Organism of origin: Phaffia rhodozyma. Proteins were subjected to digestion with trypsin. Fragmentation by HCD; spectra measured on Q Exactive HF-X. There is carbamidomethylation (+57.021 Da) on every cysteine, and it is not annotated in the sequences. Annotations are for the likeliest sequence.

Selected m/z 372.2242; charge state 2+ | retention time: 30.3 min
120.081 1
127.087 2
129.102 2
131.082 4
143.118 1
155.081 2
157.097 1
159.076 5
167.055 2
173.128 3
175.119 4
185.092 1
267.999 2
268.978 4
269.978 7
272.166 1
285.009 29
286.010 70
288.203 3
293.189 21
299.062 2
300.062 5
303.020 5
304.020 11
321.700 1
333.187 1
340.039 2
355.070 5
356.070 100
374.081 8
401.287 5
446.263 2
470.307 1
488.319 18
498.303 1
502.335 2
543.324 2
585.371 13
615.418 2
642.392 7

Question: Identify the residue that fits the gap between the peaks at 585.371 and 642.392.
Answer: A gap of 57.021 fits glycine (G), residue mass 57.021.

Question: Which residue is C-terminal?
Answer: Arginine, written R.

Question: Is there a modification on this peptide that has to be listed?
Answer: None.

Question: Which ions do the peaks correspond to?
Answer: y1+ +R at 175.119, y2+ +I at 288.203, y3+ +L at 401.287, y4+ +S at 488.319, y5+ +P at 585.371, y5++ at 293.189, y6+ +G at 642.392, y6++ at 321.700, b2+ +TG at 159.076, y4-H2O+ at 470.307, a2+ at 131.082

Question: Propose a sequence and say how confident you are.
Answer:
1. TGPSLIR (very high)

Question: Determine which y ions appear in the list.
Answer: y1, y2, y3, y4, y5 and y6.

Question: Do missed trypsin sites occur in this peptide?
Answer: Zero.

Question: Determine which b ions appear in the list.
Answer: b2.

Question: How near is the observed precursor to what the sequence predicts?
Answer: The deviation from the calculated m/z of 372.2241 is +0.1 ppm.